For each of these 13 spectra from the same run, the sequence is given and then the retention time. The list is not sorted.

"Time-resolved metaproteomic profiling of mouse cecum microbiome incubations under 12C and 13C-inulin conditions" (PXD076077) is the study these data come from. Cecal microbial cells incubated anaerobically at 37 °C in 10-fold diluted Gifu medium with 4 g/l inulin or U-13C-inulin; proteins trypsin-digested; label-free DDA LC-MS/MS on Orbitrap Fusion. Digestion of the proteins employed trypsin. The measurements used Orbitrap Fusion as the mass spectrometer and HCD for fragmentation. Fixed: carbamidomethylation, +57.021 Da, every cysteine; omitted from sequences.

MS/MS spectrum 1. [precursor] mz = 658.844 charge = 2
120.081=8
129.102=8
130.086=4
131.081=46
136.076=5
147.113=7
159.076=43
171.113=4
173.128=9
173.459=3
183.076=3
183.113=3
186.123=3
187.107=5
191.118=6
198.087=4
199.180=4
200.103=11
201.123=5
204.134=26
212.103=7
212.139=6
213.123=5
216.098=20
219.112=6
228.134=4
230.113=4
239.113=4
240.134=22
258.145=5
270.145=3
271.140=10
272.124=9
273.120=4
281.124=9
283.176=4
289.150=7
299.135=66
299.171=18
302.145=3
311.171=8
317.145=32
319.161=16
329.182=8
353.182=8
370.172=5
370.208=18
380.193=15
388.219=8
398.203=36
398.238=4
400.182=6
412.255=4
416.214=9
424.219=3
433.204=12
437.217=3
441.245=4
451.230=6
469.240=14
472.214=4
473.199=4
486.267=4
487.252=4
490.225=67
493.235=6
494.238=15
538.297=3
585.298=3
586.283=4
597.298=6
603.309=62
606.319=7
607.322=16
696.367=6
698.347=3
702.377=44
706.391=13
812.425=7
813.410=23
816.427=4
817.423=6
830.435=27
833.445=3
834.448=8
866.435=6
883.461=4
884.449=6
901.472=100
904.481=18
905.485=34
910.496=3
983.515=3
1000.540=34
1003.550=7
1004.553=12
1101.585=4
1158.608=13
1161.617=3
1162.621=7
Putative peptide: SAGTVAQVLGNDGK - 99%
Fragment matches:
129.102 → y1-18
130.086 → y1-17
131.081 → a2
147.113 → y1
159.076 → b2
171.113 → internal-VA
173.128 → internal-TV-28
183.113 → internal-TV-18
186.123 → y2-18
187.107 → y2-17
198.087 → b3-18
200.103 → internal-AQ
201.123 → internal-TV
204.134 → y2
212.103 → internal-AGT-18
216.098 → b3
228.134 → internal-QV
230.113 → internal-AGT
240.134 → internal-GTV-18
258.145 → internal-GTV
289.150 → a4
299.135 → b4-18
299.171 → internal-VAQ
317.145 → b4
319.161 → y3
329.182 → internal-AGTV
388.219 → a5
398.203 → b5-18
398.238 → internal-VAQV
400.182 → internal-LGND
412.255 → internal-AQVL
416.214 → b5
433.204 → y4
469.240 → b6-18
472.214 → y5-18
473.199 → y5-17
487.252 → b6
490.225 → y5
585.298 → y6-18
586.283 → y6-17
597.298 → b7-18
603.309 → y6
606.319 → y13-18^2
696.367 → b8-18
702.377 → y7
812.425 → y8-18
813.410 → y8-17
830.435 → y8
883.461 → y9-18
884.449 → y9-17
901.472 → y9
983.515 → y10-17
1000.540 → y10
1101.585 → y11
1158.608 → y12
Elution time: 26.8 minutes

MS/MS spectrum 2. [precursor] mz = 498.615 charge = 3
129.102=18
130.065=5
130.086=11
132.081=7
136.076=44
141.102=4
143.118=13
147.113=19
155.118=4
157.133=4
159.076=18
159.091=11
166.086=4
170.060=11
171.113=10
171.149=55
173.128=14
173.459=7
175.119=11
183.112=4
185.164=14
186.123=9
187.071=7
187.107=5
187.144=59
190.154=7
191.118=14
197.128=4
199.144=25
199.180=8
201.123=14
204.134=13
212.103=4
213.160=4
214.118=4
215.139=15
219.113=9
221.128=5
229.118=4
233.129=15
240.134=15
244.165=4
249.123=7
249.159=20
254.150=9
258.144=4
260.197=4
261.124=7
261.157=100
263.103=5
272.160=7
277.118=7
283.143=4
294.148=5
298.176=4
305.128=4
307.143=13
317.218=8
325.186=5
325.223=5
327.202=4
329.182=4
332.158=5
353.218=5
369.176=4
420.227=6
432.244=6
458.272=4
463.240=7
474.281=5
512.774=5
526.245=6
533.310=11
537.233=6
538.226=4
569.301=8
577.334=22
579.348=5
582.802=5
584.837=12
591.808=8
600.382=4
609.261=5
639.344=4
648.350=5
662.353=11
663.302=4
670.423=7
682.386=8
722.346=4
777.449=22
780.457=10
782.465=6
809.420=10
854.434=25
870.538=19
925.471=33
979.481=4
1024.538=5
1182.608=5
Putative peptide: VIVGTVAGDLHDIGK - 99%
Fragment matches:
129.102 → y1-18
130.086 → y1-17
147.113 → y1
185.164 → a2
186.123 → y2-18
187.107 → y2-17
204.134 → y2
213.160 → b2
317.218 → y3
432.244 → y4
463.240 → y9^2
512.774 → y10^2
569.301 → y5
582.802 → y12-18^2
591.808 → y12^2
682.386 → y6
854.434 → y8
925.471 → y9
1024.538 → y10
1182.608 → y12
Elution time: 44.6 minutes

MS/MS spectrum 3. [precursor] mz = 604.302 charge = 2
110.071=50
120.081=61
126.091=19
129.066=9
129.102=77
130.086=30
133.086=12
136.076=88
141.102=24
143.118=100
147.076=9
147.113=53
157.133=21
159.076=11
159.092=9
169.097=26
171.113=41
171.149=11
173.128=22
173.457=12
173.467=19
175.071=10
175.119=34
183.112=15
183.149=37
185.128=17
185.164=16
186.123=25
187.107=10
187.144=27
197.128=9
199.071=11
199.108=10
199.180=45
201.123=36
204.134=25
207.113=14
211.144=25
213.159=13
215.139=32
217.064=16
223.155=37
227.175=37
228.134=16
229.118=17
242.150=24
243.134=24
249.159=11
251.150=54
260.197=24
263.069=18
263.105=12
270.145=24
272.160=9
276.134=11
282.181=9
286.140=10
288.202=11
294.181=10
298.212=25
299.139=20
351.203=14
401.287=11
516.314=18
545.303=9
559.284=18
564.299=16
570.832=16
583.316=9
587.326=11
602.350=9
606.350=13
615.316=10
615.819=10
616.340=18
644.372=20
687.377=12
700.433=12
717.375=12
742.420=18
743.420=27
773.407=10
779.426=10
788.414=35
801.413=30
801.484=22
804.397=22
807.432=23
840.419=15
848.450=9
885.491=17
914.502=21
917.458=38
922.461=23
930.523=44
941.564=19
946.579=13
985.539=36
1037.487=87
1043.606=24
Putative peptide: AVDDYQDLLR - 99%
Fragment matches:
136.076 → Y immonium
143.118 → a2
171.113 → b2
175.119 → y1
286.140 → b3
288.202 → y2
401.287 → y3
516.314 → y4
644.372 → y5
807.432 → y6
922.461 → y7
1037.487 → y8
Elution time: 45.1 minutes

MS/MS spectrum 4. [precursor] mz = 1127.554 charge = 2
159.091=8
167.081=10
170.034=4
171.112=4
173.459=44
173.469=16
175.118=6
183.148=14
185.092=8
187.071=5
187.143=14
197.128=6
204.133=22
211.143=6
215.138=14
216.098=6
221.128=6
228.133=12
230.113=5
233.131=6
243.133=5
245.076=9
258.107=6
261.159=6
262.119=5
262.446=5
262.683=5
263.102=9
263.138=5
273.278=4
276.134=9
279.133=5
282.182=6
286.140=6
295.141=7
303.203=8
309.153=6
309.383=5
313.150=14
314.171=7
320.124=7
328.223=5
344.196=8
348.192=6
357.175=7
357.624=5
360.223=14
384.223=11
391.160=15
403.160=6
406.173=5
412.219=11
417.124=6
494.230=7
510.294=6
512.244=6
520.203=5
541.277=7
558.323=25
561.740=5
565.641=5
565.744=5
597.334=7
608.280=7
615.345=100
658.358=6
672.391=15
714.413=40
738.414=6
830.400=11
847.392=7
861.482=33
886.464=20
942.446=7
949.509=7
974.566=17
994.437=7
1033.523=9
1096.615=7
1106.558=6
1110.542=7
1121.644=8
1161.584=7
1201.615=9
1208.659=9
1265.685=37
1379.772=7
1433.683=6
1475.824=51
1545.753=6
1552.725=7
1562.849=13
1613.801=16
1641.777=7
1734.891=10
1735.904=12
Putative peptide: AGFDEGDSPIGSFLFVGPTGVGK - 99%
Fragment matches:
167.081 → internal-SP-18
171.112 → internal-IG
183.148 → internal-PI-28
185.092 → internal-SP
187.071 → internal-EG
204.133 → y2
211.143 → internal-PI
245.076 → internal-DE
261.159 → internal-FL
263.102 → internal-FD
276.134 → b3
303.203 → y3
313.150 → internal-GPTG
320.124 → internal-GFD
348.192 → internal-SFL
360.223 → y4
391.160 → b4
412.219 → internal-PTGVG
417.124 → internal-DEGD
520.203 → b5
558.323 → y6
597.334 → y7-18
615.345 → y7
714.413 → y8
738.414 → y15^2
861.482 → y9
974.566 → y10
1208.659 → y12
1265.685 → y13
1475.824 → y15
1562.849 → y16
1734.891 → y18
1735.904 → y18 isotope
Elution time: 76.8 minutes

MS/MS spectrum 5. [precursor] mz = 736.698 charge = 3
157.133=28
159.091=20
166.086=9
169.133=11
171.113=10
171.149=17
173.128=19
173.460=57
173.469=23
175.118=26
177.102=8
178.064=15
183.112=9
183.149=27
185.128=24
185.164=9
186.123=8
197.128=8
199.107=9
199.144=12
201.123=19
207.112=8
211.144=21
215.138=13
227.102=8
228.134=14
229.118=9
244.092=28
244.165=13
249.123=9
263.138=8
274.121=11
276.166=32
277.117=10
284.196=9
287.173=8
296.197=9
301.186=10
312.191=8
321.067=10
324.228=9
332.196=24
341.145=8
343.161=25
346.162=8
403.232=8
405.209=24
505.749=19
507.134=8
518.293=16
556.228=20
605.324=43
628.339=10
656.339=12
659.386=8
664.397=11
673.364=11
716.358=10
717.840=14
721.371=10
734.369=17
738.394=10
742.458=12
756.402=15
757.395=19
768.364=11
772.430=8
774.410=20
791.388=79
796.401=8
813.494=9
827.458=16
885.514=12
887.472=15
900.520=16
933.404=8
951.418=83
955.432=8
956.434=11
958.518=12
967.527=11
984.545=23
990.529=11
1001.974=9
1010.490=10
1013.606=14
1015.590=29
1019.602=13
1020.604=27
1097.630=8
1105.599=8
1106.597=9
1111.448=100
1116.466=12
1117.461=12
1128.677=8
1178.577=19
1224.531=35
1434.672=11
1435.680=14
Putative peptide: ALFANGVTPIICCGESLETR - 99%
Fragment matches:
157.133 → a2
171.113 → internal-TP-28
173.128 → internal-VT-28
175.118 → y1
183.112 → internal-VT-18
183.149 → internal-PI-28
185.128 → b2
199.107 → internal-TP
201.123 → internal-VT
211.144 → internal-PI
274.121 → internal-IC
276.166 → y2
312.191 → internal-TPI
321.067 → internal-CC
324.228 → internal-PII
332.196 → b3
403.232 → b4
405.209 → y3
507.134 → internal-CCGE
518.293 → y4
556.228 → y9^2
605.324 → y5
656.339 → b7-17
673.364 → b7
716.358 → y6-18
717.840 → y12^2
734.369 → y6
756.402 → b8-18
768.364 → y13^2
774.410 → b8
791.388 → y7
933.404 → y8-18
951.418 → y8
967.527 → b10-17
984.545 → b10
1097.630 → b11
1111.448 → y9
1224.531 → y10
1434.672 → y12
1435.680 → y12 isotope
Apparently also in the isolation window: DGAVLPIIQVNGFK (2+), giving b3 244.092, b4 343.161, y9 1015.590, y10 1128.677
Elution time: 70.0 minutes

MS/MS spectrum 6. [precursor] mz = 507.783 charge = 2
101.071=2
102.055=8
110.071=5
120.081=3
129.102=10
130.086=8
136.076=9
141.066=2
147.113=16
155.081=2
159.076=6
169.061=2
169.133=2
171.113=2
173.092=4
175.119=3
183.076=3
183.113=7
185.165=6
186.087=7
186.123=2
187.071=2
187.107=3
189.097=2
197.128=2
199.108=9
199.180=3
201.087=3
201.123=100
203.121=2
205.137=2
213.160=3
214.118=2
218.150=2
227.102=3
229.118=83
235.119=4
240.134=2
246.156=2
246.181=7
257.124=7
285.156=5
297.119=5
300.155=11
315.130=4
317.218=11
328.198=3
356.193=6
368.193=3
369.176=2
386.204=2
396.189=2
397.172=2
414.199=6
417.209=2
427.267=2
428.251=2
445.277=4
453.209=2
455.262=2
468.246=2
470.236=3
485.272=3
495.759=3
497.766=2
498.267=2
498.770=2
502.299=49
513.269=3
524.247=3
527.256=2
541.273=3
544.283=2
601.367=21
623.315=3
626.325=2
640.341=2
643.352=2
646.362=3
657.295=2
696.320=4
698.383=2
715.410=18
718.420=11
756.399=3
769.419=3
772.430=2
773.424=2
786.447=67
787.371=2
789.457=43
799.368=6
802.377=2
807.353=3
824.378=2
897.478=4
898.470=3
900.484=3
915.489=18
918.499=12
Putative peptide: VEANVNAGIK - 99%
Fragment matches:
102.055 → E immonium
129.102 → y1-18
130.086 → y1-17
147.113 → y1
171.113 → internal-GI
173.092 → internal-EA-28
183.076 → internal-EA-18
186.087 → internal-AN
186.123 → internal-NV-28
201.087 → internal-EA
201.123 → a2
214.118 → internal-NV
229.118 → b2
285.156 → internal-ANV
297.119 → internal-EAN-18
300.155 → b3
315.130 → internal-EAN
317.218 → y3
356.193 → internal-NAGI
386.204 → a4
396.189 → b4-18
397.172 → b4-17
414.199 → b4
485.272 → y5-17
502.299 → y5
513.269 → b5
601.367 → y6
698.383 → y7-17
715.410 → y7
769.419 → y8-17
786.447 → y8
897.478 → y9-18
898.470 → y9-17
915.489 → y9
Elution time: 11.8 minutes

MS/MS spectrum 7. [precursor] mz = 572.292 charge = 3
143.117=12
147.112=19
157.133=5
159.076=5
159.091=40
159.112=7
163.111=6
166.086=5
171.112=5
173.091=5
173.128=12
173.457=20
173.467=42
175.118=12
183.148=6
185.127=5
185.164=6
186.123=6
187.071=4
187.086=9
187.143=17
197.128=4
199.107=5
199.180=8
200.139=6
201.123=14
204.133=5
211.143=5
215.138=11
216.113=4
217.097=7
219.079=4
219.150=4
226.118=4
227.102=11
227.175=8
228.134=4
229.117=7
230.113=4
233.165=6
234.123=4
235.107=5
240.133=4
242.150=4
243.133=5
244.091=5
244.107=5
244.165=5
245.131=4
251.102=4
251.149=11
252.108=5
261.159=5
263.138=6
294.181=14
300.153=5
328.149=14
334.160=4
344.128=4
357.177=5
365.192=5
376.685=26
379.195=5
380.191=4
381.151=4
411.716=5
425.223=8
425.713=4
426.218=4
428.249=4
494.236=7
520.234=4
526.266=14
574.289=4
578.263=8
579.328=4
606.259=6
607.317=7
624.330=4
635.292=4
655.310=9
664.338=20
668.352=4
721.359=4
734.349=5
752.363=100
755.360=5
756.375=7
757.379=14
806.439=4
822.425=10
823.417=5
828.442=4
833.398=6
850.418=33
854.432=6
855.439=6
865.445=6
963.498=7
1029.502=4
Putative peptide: IHNELGWLPETMFK - 99%
Fragment matches:
147.112 → y1
159.091 → W immonium
251.149 → b2
294.181 → y2
300.153 → internal-ELG
328.149 → internal-PET
357.177 → internal-NEL
365.192 → b3
376.685 → y6^2
381.151 → internal-HNE
425.223 → y3
425.713 → b7^2
494.236 → b4
526.266 → y4
606.259 → internal-PETMF
607.317 → b5
655.310 → y5
664.338 → b6
734.349 → y6-18
752.363 → y6
822.425 → a7
833.398 → b7-17
850.418 → b7
865.445 → y7
963.498 → b8
Elution time: 68.0 minutes

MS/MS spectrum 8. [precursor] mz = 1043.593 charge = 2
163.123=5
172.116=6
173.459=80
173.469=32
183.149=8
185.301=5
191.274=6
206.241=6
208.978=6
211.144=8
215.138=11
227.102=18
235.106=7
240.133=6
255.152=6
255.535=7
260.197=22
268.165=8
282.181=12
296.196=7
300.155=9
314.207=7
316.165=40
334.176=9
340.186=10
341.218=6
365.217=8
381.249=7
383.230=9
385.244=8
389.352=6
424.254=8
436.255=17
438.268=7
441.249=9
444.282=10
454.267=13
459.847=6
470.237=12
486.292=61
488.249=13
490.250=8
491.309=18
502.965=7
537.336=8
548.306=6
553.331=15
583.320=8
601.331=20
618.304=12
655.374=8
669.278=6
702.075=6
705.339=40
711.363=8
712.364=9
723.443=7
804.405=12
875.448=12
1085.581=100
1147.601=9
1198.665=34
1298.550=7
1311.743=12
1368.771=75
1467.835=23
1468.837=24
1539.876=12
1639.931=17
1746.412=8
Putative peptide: FSVLTAVGLLPIAVSGADIDK - 98%
Fragment matches:
235.106 → b2
282.181 → internal-PIA
296.196 → internal-VLT-18
300.155 → internal-ADI
314.207 → internal-VLT
316.165 → b3-18
334.176 → b3
341.218 → internal-AVGL
381.249 → internal-GLLP
385.244 → internal-VLTA
490.250 → y4
548.306 → b5
601.331 → b6-18
618.304 → y6
705.339 → y7
804.405 → y8
875.448 → y9
1085.581 → y11
1198.665 → y12
1311.743 → y13
1368.771 → y14
1467.835 → y15
1468.837 → y15 isotope
1639.931 → y17
Elution time: 80.0 minutes

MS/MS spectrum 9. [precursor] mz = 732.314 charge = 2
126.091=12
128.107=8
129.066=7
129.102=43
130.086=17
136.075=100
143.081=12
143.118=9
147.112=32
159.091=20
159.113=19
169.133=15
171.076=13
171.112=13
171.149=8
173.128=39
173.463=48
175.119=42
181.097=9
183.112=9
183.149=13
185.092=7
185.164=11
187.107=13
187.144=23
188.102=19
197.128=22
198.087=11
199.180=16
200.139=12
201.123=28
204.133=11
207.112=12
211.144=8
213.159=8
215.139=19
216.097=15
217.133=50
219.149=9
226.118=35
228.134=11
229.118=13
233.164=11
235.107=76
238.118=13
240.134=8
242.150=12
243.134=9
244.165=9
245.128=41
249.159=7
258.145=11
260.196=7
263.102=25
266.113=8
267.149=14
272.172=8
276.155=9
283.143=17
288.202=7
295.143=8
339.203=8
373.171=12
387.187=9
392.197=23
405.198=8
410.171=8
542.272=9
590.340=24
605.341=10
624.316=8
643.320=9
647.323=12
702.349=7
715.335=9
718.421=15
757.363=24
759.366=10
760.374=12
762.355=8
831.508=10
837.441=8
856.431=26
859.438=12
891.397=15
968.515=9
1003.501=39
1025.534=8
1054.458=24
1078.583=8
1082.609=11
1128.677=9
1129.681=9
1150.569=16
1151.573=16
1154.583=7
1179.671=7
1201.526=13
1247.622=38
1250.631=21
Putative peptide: DFFYEDLEEEK - 99%
Fragment matches:
129.102 → y1-18
130.086 → y1-17
136.075 → Y immonium
147.112 → y1
235.107 → a2
258.145 → y2-18
263.102 → b2
276.155 → y2
387.187 → y3-18
405.198 → y3
410.171 → b3
647.323 → y5
762.355 → y6
891.397 → y7
1054.458 → y8
1201.526 → y9
Elution time: 59.5 minutes

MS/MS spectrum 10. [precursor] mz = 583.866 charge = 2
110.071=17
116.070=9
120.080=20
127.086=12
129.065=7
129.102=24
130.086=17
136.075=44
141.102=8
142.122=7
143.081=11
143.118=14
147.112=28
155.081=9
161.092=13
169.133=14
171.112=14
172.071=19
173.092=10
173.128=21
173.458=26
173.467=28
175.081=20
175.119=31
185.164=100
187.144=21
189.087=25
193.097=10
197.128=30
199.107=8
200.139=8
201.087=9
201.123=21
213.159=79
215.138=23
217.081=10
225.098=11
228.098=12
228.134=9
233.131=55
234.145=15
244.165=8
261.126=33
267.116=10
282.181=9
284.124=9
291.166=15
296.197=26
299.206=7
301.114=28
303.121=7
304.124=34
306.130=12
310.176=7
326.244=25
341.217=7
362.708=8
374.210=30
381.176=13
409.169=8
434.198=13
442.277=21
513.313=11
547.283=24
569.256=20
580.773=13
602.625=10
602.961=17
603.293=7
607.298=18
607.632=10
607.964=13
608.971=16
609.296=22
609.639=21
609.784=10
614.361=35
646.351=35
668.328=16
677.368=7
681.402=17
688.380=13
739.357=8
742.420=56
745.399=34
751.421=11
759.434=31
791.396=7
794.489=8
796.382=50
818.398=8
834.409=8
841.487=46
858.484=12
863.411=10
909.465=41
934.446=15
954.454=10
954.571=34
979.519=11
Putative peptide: IVIVQTAPAVR - 99%
Fragment matches:
175.119 → y1
185.164 → a2
213.159 → b2
326.244 → b3
341.217 → internal-IVQ
362.708 → y7-18^2
442.277 → y4
513.313 → y5
614.361 → y6
742.420 → y7
841.487 → y8
954.571 → y9
Elution time: 31.3 minutes

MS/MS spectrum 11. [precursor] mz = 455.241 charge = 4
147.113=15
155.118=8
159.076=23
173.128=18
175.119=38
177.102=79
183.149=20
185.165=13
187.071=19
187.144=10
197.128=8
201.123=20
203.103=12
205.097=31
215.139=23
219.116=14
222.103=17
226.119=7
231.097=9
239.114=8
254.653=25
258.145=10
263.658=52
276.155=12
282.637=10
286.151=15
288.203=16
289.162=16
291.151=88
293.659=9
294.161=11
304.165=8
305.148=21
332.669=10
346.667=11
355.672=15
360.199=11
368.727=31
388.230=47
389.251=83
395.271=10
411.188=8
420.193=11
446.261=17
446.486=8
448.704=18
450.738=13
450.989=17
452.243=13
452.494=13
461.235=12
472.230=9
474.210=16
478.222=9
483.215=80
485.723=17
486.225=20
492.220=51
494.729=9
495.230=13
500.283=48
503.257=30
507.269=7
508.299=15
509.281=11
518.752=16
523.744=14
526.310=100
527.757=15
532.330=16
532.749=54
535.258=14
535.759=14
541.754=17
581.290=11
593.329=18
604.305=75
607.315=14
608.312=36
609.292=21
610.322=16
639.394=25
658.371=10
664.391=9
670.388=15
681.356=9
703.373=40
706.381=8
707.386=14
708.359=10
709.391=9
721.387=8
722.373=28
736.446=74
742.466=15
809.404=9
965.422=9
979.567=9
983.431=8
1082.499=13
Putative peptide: REWHTEGSVPLHTLR - 99%
Fragment matches:
159.076 → internal-EG-28
175.119 → y1
187.071 → internal-EG
187.144 → internal-TL-28
197.128 → internal-VP
203.103 → internal-TE-28
215.139 → internal-TL
231.097 → internal-TE
239.114 → internal-HT
254.653 → y4-18^2
263.658 → y4^2
286.151 → b2
288.203 → y2
305.148 → b4^2
346.667 → b5-18^2
355.672 → b5^2
368.727 → y6^2
389.251 → y3
411.188 → b6-18^2
420.193 → b6^2
448.704 → b7^2
450.738 → precursor-18^4
450.989 → precursor-17^4
472.230 → b3
483.215 → b8-18^2
492.220 → b8^2
508.299 → y4-18
509.281 → y4-17
526.310 → y4
532.749 → b9-18^2
541.754 → b9^2
581.290 → a4
609.292 → b4
639.394 → y5
736.446 → y6
965.422 → b8-18
979.567 → y9
983.431 → b8
1082.499 → b9
Elution time: 20.4 minutes

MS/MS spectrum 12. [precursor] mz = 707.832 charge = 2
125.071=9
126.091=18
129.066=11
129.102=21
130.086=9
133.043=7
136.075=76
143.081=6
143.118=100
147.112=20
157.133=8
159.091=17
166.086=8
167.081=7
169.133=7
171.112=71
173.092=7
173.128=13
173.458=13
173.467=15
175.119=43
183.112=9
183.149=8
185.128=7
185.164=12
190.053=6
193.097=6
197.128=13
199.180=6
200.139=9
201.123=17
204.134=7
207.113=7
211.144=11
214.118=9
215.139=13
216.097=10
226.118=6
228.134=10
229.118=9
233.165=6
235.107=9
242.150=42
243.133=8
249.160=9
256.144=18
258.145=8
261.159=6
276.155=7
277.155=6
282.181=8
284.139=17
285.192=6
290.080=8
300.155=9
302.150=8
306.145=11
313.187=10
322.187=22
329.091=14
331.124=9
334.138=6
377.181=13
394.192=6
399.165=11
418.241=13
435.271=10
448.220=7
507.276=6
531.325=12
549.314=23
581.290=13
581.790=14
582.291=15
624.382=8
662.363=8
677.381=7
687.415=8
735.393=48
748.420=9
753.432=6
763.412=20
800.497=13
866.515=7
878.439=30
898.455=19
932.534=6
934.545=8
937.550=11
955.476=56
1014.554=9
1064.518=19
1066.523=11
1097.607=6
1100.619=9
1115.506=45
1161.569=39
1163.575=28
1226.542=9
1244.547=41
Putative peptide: AVECGYWNLFR - 99%
Fragment matches:
133.043 → C(cam) immonium
136.075 → Y immonium
143.118 → a2
159.091 → W immonium
171.112 → b2
175.119 → y1
300.155 → b3
322.187 → y2
418.241 → y3-17
435.271 → y3
549.314 → y4
735.393 → y5
898.455 → y6
955.476 → y7
1115.506 → y8
1226.542 → y9-18
1244.547 → y9
Elution time: 63.9 minutes

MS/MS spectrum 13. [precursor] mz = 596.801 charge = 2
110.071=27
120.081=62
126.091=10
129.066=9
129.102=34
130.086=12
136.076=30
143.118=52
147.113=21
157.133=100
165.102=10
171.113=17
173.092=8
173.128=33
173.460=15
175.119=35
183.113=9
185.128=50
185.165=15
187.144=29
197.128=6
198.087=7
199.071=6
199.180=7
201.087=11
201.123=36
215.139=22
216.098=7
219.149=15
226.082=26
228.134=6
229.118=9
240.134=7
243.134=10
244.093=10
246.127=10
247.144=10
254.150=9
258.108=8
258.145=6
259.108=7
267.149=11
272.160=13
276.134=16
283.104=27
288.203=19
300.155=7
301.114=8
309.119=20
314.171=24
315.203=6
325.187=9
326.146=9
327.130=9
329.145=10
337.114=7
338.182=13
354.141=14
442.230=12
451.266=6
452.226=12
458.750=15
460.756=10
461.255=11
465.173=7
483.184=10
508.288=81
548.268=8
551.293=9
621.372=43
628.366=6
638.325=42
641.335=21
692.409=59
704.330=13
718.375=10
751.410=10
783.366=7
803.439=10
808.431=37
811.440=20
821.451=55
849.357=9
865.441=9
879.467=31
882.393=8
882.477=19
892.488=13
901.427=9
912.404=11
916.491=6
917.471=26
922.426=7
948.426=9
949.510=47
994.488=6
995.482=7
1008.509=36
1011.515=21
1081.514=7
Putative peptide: ENGAEAIGLYR - 99%
Fragment matches:
136.076 → Y immonium
175.119 → y1
216.098 → a2
226.082 → b2-18
244.093 → b2
258.108 → internal-GAE
283.104 → b3-18
301.114 → b3
314.171 → internal-EAI
329.145 → internal-GAEA
338.182 → y2
354.141 → b4-18
451.266 → y3
483.184 → b5-18
508.288 → y4
621.372 → y5
692.409 → y6
803.439 → y7-18
821.451 → y7
892.488 → y8
949.510 → y9
Elution time: 30.9 minutes